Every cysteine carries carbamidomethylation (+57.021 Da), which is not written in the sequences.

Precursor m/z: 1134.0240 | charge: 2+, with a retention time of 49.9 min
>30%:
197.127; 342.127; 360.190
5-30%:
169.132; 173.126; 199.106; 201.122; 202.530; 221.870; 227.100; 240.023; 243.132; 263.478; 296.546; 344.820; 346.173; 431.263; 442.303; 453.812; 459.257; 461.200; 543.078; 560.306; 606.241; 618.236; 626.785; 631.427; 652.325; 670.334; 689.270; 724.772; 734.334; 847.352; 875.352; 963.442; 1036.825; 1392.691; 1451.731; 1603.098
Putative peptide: (+26.02)-LGYVTPEDFEAWVKPEDM(+15.99)V - 0.40; or none of these - 0.60
Observed mass: 2266.033 Da
Assigned peaks:
b2	197.127
b3	360.190
internal PED	342.127
y6	734.334
internal PEDFEA	689.270
y5	606.241
internal PEDFE	618.236
a2	169.132
a4	431.263
b4	459.257
y2-CH4SO	201.122
b5	560.306
y6-CH4SO	670.334
internal TP	199.106
internal PE	227.100

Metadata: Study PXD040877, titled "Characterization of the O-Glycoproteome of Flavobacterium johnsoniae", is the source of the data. Organism of origin: Flavobacterium johnsoniae UW101. Conditions of this sample: strain: UW101; material: soluble fraction; extract: SDS-PAGE gel bands, trypsin digest. Protein digestion was performed with trypsin. The mass spectrometer used for acquisition was Orbitrap Fusion Lumos.